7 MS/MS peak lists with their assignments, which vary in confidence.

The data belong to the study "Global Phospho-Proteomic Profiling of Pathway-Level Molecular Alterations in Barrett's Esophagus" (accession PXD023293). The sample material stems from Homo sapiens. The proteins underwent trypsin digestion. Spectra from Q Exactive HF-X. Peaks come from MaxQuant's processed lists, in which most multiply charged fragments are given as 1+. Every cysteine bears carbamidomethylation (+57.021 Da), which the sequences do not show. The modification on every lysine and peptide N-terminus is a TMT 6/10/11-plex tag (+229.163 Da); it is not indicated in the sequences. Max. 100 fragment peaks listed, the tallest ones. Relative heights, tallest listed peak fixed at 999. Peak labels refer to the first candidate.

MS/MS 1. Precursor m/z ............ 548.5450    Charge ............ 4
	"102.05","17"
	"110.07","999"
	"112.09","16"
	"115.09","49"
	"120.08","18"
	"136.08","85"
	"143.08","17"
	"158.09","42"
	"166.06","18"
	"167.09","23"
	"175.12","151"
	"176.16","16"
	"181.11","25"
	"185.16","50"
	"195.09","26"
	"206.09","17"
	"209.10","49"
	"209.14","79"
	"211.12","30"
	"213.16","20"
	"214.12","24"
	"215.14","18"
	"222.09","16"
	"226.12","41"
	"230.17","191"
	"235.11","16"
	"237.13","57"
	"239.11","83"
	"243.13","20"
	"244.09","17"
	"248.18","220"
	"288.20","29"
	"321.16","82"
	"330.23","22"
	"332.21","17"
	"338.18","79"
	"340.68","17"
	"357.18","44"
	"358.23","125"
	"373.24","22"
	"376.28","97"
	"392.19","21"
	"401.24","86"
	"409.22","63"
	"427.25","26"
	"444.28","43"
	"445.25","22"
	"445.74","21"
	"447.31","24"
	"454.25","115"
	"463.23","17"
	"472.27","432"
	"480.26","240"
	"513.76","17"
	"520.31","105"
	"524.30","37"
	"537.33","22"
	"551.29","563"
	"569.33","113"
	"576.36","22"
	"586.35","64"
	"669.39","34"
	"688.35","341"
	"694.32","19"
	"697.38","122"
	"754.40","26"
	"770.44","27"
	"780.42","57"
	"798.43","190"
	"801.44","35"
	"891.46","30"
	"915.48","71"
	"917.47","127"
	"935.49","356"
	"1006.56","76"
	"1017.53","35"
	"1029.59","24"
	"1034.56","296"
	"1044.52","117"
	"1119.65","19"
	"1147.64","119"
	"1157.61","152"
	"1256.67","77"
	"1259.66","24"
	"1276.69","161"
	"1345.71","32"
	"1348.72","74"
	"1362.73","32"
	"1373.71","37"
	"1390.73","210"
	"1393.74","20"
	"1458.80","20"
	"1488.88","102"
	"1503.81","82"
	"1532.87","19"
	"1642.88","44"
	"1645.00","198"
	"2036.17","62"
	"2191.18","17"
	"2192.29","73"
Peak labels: no assignments
Assignment: not identified

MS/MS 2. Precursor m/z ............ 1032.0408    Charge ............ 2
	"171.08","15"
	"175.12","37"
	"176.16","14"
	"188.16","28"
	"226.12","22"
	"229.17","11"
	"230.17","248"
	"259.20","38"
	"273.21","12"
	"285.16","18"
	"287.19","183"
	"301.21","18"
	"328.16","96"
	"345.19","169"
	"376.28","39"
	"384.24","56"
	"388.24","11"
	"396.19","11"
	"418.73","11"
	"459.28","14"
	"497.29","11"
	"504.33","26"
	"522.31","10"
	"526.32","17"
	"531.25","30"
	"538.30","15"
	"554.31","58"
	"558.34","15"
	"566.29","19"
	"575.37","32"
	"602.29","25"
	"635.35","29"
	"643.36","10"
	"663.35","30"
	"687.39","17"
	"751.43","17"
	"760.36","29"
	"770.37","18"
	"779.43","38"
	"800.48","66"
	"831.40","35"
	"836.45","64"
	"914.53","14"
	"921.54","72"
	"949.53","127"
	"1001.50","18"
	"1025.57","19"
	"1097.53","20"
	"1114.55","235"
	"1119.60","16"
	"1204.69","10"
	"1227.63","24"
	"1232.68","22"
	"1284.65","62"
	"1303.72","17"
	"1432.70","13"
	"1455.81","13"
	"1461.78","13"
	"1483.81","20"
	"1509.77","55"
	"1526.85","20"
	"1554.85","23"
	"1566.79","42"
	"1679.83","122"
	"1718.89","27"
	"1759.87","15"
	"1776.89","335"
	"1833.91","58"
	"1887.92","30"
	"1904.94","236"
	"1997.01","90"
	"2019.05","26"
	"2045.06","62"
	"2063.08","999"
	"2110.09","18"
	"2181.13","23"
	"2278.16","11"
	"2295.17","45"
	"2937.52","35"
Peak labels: no assignments
Assignment: no confident match

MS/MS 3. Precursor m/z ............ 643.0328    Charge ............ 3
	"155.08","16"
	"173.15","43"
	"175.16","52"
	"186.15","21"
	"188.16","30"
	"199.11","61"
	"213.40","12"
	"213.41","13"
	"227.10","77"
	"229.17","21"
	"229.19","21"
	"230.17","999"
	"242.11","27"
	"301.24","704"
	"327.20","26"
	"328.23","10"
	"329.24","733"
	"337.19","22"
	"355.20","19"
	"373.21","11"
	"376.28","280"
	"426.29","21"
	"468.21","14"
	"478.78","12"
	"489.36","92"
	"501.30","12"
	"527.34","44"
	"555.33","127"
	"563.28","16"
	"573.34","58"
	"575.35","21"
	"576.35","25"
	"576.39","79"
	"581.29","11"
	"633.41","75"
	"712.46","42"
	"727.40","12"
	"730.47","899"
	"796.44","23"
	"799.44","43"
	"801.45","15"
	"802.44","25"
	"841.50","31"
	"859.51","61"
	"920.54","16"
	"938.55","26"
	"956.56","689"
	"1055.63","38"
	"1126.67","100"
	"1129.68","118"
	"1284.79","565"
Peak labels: no assignments
Assignment: no confident match

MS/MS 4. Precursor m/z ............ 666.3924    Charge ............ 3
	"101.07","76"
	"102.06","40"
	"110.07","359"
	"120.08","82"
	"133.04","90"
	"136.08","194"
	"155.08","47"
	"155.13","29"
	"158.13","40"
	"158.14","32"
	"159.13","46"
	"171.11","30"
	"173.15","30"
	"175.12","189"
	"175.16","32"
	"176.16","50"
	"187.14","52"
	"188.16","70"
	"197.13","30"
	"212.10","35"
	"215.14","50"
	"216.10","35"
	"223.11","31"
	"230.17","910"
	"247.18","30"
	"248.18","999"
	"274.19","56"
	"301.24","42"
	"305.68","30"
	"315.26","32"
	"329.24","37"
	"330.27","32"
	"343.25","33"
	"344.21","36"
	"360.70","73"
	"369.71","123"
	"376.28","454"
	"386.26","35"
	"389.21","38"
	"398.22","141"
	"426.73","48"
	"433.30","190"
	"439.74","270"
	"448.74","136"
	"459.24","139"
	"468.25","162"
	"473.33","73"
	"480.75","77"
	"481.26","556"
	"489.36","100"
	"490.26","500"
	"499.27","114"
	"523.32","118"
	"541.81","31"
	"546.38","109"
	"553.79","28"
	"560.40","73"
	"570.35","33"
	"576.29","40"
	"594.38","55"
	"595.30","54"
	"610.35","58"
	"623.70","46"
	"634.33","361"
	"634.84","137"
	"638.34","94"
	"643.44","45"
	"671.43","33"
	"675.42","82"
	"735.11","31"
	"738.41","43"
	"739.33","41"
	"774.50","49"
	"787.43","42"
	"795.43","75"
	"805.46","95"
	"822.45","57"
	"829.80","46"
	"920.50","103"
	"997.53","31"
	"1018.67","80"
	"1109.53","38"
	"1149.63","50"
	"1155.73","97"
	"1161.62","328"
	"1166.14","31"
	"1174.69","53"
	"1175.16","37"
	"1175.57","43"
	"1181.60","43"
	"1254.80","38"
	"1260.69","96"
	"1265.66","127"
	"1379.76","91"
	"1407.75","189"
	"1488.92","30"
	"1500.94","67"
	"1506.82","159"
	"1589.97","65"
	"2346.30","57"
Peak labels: no assignments
Assignment: no reliable match

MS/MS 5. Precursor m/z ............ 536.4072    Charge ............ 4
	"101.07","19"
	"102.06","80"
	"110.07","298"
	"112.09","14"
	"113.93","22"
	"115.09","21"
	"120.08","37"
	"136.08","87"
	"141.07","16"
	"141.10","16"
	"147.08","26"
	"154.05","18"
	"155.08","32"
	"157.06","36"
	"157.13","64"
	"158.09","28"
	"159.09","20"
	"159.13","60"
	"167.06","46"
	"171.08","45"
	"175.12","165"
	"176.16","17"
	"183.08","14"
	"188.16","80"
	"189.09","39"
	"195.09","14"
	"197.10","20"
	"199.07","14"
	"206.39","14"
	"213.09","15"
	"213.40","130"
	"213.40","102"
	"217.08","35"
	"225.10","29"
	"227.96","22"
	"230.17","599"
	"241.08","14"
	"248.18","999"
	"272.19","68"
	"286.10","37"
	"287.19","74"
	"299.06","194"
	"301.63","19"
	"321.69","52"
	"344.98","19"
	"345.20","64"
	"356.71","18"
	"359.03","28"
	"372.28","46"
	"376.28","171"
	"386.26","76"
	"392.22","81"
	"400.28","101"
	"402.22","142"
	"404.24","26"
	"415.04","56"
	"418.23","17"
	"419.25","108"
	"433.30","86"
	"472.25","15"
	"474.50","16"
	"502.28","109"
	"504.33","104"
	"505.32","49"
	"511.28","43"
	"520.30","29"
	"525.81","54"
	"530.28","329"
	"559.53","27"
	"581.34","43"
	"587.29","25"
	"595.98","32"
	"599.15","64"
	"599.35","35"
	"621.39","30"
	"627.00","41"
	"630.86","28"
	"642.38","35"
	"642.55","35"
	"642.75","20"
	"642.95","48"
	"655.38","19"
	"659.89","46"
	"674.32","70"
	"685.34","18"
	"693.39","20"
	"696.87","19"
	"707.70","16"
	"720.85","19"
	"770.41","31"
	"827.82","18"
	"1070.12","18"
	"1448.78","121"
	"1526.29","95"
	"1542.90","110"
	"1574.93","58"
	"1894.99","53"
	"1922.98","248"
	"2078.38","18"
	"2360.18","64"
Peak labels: no assignments
Assignment: none found

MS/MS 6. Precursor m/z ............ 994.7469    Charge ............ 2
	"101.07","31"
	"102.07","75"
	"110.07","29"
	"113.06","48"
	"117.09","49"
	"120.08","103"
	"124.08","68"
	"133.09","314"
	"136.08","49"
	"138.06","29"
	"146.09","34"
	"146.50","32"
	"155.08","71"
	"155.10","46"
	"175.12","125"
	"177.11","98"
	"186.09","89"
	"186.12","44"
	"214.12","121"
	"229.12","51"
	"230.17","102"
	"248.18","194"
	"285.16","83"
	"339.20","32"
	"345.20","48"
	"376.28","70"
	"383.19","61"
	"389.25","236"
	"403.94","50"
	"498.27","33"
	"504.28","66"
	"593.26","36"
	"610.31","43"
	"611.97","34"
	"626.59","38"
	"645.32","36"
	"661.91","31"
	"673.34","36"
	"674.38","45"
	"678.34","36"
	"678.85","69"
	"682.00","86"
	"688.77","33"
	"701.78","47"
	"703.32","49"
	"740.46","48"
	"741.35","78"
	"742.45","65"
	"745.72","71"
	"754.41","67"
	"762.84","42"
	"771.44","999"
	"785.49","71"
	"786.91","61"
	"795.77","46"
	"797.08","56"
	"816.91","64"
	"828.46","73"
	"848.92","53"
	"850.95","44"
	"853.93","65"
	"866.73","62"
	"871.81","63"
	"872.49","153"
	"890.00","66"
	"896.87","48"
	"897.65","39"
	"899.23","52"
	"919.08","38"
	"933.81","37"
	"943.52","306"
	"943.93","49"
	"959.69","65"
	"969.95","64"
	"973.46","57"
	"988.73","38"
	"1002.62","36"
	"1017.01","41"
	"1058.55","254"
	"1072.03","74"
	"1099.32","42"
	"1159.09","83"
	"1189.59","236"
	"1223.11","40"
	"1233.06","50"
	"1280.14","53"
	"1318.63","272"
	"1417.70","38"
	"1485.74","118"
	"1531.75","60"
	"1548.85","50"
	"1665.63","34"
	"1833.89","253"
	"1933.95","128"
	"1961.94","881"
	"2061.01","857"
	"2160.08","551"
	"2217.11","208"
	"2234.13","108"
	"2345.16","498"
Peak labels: no assignments
Assignment: unidentified

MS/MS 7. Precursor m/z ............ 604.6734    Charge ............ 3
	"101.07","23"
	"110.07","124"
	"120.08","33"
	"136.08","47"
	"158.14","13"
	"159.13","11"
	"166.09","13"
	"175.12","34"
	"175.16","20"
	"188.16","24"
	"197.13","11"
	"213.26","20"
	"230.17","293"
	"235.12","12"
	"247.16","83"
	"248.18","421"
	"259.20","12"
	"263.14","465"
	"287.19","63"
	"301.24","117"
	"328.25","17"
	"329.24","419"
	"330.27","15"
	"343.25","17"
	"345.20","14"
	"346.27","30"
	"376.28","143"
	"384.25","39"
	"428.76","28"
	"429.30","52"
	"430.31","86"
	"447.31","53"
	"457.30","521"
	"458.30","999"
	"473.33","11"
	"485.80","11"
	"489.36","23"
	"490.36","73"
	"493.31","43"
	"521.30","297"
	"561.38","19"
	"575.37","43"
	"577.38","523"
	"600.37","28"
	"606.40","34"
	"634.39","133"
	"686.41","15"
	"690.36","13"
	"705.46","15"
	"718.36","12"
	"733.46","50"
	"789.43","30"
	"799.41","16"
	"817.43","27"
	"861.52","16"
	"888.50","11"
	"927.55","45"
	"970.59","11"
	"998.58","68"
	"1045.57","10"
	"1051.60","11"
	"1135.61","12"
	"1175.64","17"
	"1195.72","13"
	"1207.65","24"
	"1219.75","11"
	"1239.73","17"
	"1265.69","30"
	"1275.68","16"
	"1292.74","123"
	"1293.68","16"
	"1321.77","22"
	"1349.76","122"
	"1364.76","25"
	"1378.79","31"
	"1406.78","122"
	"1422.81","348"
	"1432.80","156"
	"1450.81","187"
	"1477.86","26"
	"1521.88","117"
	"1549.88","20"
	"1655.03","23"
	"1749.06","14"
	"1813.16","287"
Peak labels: no assignments
Assignment: unidentified